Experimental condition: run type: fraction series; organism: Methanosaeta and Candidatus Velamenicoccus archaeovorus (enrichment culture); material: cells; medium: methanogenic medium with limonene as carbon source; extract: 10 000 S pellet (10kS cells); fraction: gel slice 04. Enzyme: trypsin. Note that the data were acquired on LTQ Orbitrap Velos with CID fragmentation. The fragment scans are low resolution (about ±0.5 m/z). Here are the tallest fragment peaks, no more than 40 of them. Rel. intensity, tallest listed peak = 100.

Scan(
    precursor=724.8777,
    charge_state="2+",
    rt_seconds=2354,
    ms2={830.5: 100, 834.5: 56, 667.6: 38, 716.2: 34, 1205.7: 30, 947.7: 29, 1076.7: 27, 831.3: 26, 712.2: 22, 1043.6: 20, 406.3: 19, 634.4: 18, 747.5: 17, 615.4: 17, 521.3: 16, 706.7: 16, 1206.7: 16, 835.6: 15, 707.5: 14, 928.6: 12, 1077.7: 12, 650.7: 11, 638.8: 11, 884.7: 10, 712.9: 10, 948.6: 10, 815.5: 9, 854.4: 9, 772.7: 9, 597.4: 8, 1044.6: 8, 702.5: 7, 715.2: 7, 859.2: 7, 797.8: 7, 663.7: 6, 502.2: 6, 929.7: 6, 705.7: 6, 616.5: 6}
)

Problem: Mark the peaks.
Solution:
406.3: y4
521.3: y5 +D
634.4: y6 +I
747.5: y7 +L
834.5: y8 +S
947.7: y9 +L
1076.7: y10 +E
1205.7: y11 +E
667.6: y12++ +K
502.2: b4
615.4: b5 +L
702.5: b6 +S
815.5: b7 +L
928.6: b8 +I
1043.6: b9 +D
597.4: b5-H2O
716.2: parent-H2O++
835.6: y8 iso1
948.6: y9 iso1
1044.6: b9 iso1
1077.7: y10 iso1
1206.7: y11 iso1

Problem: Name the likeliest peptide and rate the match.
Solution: DKEELSLIDGTTK (firm, 99%)

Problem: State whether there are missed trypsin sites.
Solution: Total missed: 1 (after K2).

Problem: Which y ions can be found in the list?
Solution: y4, y5, y6, y7, y8, y9, y10, y11 and y12.

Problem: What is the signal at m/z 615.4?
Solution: At m/z 615.4: b5, corresponding to the first 5 residues (DKEEL), charge 1+.